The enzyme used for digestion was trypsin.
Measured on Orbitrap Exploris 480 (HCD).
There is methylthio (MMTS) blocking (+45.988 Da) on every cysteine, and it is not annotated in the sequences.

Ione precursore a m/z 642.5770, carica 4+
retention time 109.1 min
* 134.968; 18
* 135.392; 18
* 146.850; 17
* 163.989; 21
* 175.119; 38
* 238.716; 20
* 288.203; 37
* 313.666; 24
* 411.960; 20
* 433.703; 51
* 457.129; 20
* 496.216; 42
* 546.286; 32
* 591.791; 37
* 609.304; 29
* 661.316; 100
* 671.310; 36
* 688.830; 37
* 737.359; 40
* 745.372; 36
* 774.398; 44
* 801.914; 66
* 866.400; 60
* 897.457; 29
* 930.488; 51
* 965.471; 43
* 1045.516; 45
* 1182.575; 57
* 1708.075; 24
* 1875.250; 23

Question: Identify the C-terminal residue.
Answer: Arginine, written R.

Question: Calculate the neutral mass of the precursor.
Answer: 2566.279 Da; that is (m/z − 1.00728) times 4.

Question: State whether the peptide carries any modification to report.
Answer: No, none to report.

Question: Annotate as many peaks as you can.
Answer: 175.119: y1 +R, 288.203: y2 +L, 546.286: y4 +EE, 661.316: y5 +D, 774.398: y6 +I, 930.488: y8 +GV, 1045.516: y9 +D, 1182.575: y10 +H, 591.791: y10²⁺, 688.830: y12²⁺ +GH, 745.372: y13²⁺ +L, 801.914: y14²⁺ +L, 496.216: b5, 609.304: b6 +L, 737.359: b7 +Q, 866.400: b8 +E, 433.703: b8²⁺, 965.471: b9 +V, 897.457: b17²⁺

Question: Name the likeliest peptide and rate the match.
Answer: DAAHTLQEVLLGHHDGVIDEELR (prob. 99%)

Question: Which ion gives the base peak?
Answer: That's y5 at m/z 661.316, in other words the last 5 residues (DEELR), charge 1+.

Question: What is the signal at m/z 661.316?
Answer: The identity of the m/z 661.316 peak is y5: the last 5 residues (DEELR), charge 1+.

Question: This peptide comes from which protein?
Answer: ABC-type xenobiotic transporter (AXG93_2550s1470, A0A176VLG8), residues 1562 to 1584.